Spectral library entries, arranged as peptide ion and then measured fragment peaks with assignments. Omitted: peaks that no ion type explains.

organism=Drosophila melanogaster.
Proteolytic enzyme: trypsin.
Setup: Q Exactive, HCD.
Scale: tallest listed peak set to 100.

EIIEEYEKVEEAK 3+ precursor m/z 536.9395
102.055 : 30 (a1)
129.102 : 69 (y1-H2O)
130.086 : 25 (y1-NH3)
136.076 : 38 (immonium Y)
147.113 : 45 (y1)
200.140 : 7 (y2-H2O)
201.123 : 7 (y2-NH3)
215.139 : 100 (a2)
218.150 : 51 (y2)
225.123 : 8 (b2-H2O)
231.097 : 10 (int EE-CO)
240.134 : 10 (int EK-H2O)
241.080 : 9 (int EE-H2O)
243.134 : 39 (b2)
258.145 : 6 (int EK)
259.092 : 18 (int EE)
265.118 : 13 (int EY-CO)
293.113 : 12 (int EY)
329.182 : 11 (y3-H2O)
338.206 : 7 (b3-H2O)
347.193 : 8 (y3)
352.202 : 5 (y6++)
372.176 : 9 (int IEE)
404.145 : 6 (int EEY-H2O)
407.718 : 4 (y7-H2O++)
422.155 : 4 (int EEY)
476.235 : 18 (y4)
486.254 : 5 (int EKVE)
498.256 : 23 (y8++)
535.240 : 4 (int IEEY)
553.772 : 18 (y9-H2O++)
557.296 : 5 (y5-H2O)
562.778 : 17 (y9++)
575.305 : 20 (y5)
618.293 : 39 (y10-H2O++)
627.298 : 32 (y10++)
683.841 : 17 (y11++)
703.397 : 22 (y6)
832.441 : 19 (y7)
995.502 : 21 (y8)
1124.549 : 13 (y9)
1253.579 : 4 (y10)
1254.593 : 4 (y10 M+1)
Estimated confidence: 99%

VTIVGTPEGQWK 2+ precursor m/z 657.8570
101.071 : 10 (immonium Q)
102.055 : 7 (immonium E)
129.102 : 28 (y1-H2O)
130.086 : 10 (y1-NH3)
147.113 : 20 (y1)
159.092 : 17 (immonium W)
173.128 : 43 (a2)
183.113 : 41 (b2-H2O)
201.123 : 52 (b2)
240.134 : 11 (int VGT-H2O)
258.145 : 11 (int VGT)
270.181 : 7 (int IVG)
284.125 : 6 (int PEG)
296.197 : 95 (b3-H2O)
314.207 : 20 (b3)
333.192 : 19 (y2)
372.688 : 6 (y6++)
412.182 : 22 (int PEGQ)
414.203 : 6 (y7-H2O++)
442.716 : 6 (y8-H2O++)
492.249 : 6 (y9-H2O++)
518.272 : 28 (y4)
598.261 : 9 (int PEGQW)
726.352 : 6 (y6-H2O)
727.347 : 9 (y6-NH3)
744.367 : 100 (y6)
827.403 : 7 (y7-H2O)
845.415 : 19 (y7)
884.425 : 23 (y8-H2O)
902.435 : 91 (y8)
983.498 : 10 (y9-H2O)
1001.505 : 54 (y9)
1114.588 : 15 (y10)
Estimated confidence: 99%

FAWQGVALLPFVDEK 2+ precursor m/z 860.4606
101.071 : 9 (immonium Q)
102.055 : 4 (immonium E)
120.081 : 42 (immonium F)
129.102 : 15 (y1-H2O)
130.087 : 5 (y1-NH3)
147.113 : 10 (y1)
157.098 : 3 (int GV)
159.092 : 100 (immonium W)
171.113 : 3 (int VA)
183.149 : 4 (int LP-CO)
185.129 : 2 (int AL)
186.088 : 4 (int QG)
191.118 : 7 (a2)
199.181 : 3 (int LL-CO)
211.144 : 3 (int LP)
217.134 : 7 (int PF-CO)
219.113 : 10 (b2)
227.175 : 4 (int LL)
228.134 : 6 (int GVA)
245.129 : 14 (int PF)
258.127 : 6 (int AW)
258.145 : 5 (y2-H2O)
276.156 : 9 (y2)
285.155 : 6 (int QGV)
315.145 : 19 (int WQ)
341.219 : 7 (int GVAL)
344.197 : 8 (int PFV)
356.192 : 2 (int QGVA)
358.213 : 3 (int LPF)
372.165 : 6 (int WQG)
386.182 : 4 (int AWQ)
391.182 : 14 (y3)
405.193 : 9 (b3)
459.224 : 21 (int PFVD)
490.251 : 11 (y4)
533.249 : 3 (b4)
588.264 : 9 (int PFVDE)
590.279 : 3 (b5)
637.317 : 4 (y5)
716.362 : 6 (y6-H2O)
734.372 : 83 (y6)
847.458 : 17 (y7)
960.547 : 7 (y8)
1031.579 : 22 (y9)
1130.654 : 4 (y10)
1187.670 : 17 (y11)
1298.704 : 6 (y12-NH3)
Estimated confidence: 99%

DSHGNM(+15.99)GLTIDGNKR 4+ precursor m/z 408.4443
110.071 : 32 (immonium H)
112.087 : 5 (immonium R-NH3)
143.118 : 24 (int GL-CO)
171.112 : 7 (int GL)
175.071 : 6 (a2)
175.119 : 28 (y1)
187.144 : 91 (int LT-CO)
195.087 : 4 (int HG)
197.128 : 5 (int LT-H2O)
200.618 : 4 (y3-NH3++)
209.131 : 3 (y3++)
215.139 : 14 (int LT)
225.098 : 3 (int SH)
229.129 : 4 (y4-NH3++)
237.642 : 27 (y4++)
286.644 : 3 (y5-NH3++)
295.156 : 13 (y5++)
303.213 : 8 (y2)
309.131 : 3 (int HGN)
312.129 : 5 (a3)
321.102 : 3 (b6-NH3++)
322.111 : 6 (b3-H2O)
329.615 : 3 (b6++)
330.166 : 3 (int TID)
340.125 : 6 (b3)
351.698 : 18 (y6++)
393.216 : 3 (y7-H2O++)
397.144 : 7 (b4)
402.222 : 32 (y7++)
417.253 : 3 (y3)
457.249 : 6 (y4-NH3)
458.763 : 3 (y8++)
474.278 : 42 (y4)
483.193 : 4 (a5)
487.274 : 3 (y9++)
494.161 : 7 (b5-NH3)
511.188 : 24 (b5)
571.291 : 4 (y5-H2O)
589.305 : 100 (y5)
651.246 : 3 (b7-CH4SO)
698.221 : 7 (b7-NH3)
702.389 : 21 (y6)
715.244 : 10 (b7)
803.436 : 16 (y7)
Estimated confidence: 99%

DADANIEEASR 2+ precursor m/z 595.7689
102.055 : 33 (immonium E)
112.087 : 12 (immonium R-NH3)
158.092 : 14 (y1-NH3)
159.076 : 94 (a2)
175.119 : 81 (y1)
187.071 : 92 (b2)
301.113 : 11 (int DAN)
302.097 : 64 (b3)
315.176 : 17 (y3-H2O)
333.188 : 24 (y3)
373.134 : 18 (b4)
462.232 : 38 (y4)
573.258 : 10 (y5-H2O)
586.760 : 11 (parent-H2O++)
591.272 : 100 (y5)
704.356 : 52 (y6)
801.371 : 16 (y7-NH3)
818.400 : 60 (y7)
889.440 : 35 (y8)
1004.458 : 32 (y9)
Estimated confidence: 99%